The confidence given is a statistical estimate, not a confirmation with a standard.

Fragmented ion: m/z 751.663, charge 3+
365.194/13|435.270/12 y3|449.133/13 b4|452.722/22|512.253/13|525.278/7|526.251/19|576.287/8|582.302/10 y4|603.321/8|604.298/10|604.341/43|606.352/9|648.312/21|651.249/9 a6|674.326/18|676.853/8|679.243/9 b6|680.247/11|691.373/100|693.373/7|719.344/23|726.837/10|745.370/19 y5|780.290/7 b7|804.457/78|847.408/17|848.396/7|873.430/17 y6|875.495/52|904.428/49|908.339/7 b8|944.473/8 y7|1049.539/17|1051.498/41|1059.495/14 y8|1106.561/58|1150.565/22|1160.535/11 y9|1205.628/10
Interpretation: DM[+15.9949]GEMVTQGQTDAQYM[+15.9949]FLR - 95%
Molecular formula: C93H145N25O34S3
Calculated monoisotopic mass: 2251.9548 Da
Intensity explained: 16%
Bond coverage: 11 of 18
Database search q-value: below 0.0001
Organism: Homo sapiens
Observed mass: 2251.967 Da

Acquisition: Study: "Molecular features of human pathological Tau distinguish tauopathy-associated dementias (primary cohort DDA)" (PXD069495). Biological source: Homo sapiens. Conditions of this sample: material: cerebral cortex; clinical group: Alzheimer disease; extract: sarkosyl-insoluble fraction. Digestion was done with trypsin. Run on timsTOF Pro.